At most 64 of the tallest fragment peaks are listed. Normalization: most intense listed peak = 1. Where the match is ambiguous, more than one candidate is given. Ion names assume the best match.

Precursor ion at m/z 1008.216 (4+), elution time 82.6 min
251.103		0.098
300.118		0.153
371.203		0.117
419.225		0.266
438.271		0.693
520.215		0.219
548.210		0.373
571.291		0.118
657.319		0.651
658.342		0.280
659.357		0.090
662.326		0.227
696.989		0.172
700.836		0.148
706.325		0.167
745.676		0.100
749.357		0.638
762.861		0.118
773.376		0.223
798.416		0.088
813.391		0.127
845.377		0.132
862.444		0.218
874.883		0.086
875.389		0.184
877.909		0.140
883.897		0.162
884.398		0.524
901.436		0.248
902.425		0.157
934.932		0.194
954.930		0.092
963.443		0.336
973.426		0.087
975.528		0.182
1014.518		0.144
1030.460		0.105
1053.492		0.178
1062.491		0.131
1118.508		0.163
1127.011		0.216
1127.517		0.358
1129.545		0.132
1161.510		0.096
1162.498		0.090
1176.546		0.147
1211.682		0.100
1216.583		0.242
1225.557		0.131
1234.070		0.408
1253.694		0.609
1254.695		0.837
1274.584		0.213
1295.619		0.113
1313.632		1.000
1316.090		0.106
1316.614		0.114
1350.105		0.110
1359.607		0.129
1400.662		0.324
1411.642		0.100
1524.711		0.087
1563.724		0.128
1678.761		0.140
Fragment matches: 251.103 [internal YS]; 300.118 [internal SPD]; 371.203 [y3]; 520.215 [a5]; 548.210 [b5]; 657.319 [y12 2+]; 700.836 [y13 2+]; 706.325 [b14 2+]; 762.861 [b15 2+]; 773.376 [y7]; 813.391 [b16 2+]; 845.377 [b8]; 877.909 [b17 2+]; 901.436 [y8]; 934.932 [b18 2+]; 954.930 [b19-NH3 2+]; 963.443 [b19 2+]; 973.426 [b10]; 1014.518 [y9]; 1030.460 [b11]; 1053.492 [b21-H2O 2+]; 1062.491 [b21 2+]; 1118.508 [b22-NH3 2+]; 1127.011 [b22 2+]; 1127.517 [b22 2+ isotope]; 1129.545 [y10]; 1176.546 [b23 2+]; 1216.583 [y11]; 1225.557 [b24-NH3 2+]; 1234.070 [b24 2+]; 1274.584 [b13]; 1295.619 [y12-H2O]; 1313.632 [y12]; 1350.105 [b26-H2O 2+]; 1400.662 [y13]; 1411.642 [b14]; 1524.711 [b15]; 1563.724 [y14]; 1678.761 [y15]
Likeliest peptide: [Gln->pyro-Glu]-QSPDHPTVGAGMLHITENGPTEVDYSPSDIQDSSLSHK [almost certain]
Chemical formula: C171H261N47O64S; Calculated mass: 4028.8334 Da; Share of listed intensity explained: 57%; Source protein: Microtubule-associated protein 1B (Map1b, P15205); Residues: 1658-1695; Precursor neutral mass: 4028.835 Da

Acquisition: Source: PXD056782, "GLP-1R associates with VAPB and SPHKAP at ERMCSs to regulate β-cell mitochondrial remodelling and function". The sample derives from Rattus norvegicus. Recorded for this sample: material: beta cell line (insulinoma cells); extract: anti-FLAG co-immunoprecipitate, on-bead tryptic digest. The peptides come from proteins digested with trypsin. The spectra come from Q Exactive, and fragmentation was by HCD.